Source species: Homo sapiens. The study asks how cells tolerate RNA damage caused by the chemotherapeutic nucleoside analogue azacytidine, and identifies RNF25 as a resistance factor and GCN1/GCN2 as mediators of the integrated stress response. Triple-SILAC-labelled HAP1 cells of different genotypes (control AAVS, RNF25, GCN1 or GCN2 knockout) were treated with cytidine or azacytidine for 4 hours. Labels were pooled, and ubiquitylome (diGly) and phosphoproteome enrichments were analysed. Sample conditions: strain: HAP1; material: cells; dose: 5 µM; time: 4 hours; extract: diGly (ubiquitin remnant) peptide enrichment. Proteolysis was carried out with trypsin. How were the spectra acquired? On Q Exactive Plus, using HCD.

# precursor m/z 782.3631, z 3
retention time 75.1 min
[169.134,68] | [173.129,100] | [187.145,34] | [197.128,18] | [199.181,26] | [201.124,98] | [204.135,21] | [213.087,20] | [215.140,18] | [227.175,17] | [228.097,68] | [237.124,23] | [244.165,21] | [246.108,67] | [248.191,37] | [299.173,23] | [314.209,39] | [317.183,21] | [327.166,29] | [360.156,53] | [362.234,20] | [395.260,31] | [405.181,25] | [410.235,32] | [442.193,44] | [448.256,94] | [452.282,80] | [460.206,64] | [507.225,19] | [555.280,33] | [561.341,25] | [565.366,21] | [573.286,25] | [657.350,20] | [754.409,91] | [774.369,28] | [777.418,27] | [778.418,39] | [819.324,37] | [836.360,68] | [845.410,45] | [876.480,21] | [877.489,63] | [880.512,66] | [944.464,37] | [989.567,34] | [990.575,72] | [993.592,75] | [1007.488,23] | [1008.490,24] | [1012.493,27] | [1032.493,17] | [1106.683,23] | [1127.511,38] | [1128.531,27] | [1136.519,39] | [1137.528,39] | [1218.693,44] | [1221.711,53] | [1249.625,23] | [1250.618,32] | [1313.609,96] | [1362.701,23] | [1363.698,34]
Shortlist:
1. TSQGNSFNPVWDEEPFDFPK(+4) (90%)
Modified residues: a SILAC label on K20
Chemical formula: C107H141[2H]4N25O35
Bonds covered: 8 of 19
From protein: 1-phosphatidylinositol 4,5-bisphosphate phosphodiesterase beta-3 (PLCB3, Q01970)
Location: 766-785
Species: Homo sapiens
Fragment annotation:
mz,ion
248.191,y_2
395.260,y_3
657.350,y_5
754.409,y_6
819.324,b_8-NH3
836.360,b_8
1012.493,y_8
1032.493,b_10
1127.511,y_9
1313.609,y_10